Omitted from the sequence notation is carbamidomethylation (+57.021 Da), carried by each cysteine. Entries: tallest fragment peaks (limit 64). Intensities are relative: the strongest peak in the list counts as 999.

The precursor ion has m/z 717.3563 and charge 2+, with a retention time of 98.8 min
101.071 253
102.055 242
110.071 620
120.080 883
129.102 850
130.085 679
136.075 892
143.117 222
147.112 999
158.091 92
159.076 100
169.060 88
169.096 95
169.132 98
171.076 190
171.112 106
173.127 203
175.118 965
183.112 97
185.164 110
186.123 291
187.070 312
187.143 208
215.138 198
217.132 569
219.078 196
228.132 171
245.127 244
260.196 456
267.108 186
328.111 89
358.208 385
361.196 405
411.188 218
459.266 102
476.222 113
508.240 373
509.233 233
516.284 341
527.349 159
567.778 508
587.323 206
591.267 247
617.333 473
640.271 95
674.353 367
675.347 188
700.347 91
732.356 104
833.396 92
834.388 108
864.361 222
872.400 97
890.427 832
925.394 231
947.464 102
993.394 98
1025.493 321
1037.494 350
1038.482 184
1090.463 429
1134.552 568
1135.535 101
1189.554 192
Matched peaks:
  175.118 y1 +R
  459.266 y4 +GNI
  617.333 y6 +GT
  732.356 y7 +D
  833.396 y8 +T
  890.427 y9 +G
  1037.494 y10 +F
  1134.552 y11 +P
  567.778 y11^2
  187.070 b2 +EG
  158.091 y1-NH3
  169.060 b2-H2O
  102.055 a1
  159.076 a2
  358.208 int LPF
  120.080 imm F
Candidate: EGLPFGTDGTGNIR, 99%
Molecular formula: C61H96N18O22
Calculated mass: 1432.6947 Da
Error: +2.4 ppm
Backbone bonds with an ion: 9 of 13
From protein: Adhesion G protein-coupled receptor A1 (Adgra1, Q8C4G9)
Protein positions: 555-568
Species: Mus musculus
Precursor neutral mass: 1432.698 Da

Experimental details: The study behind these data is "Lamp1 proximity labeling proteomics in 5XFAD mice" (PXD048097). In terms of species, the sample is from Mus musculus. Digest: trypsin. The mass spectrometer used was Q Exactive, with HCD as the fragmentation method.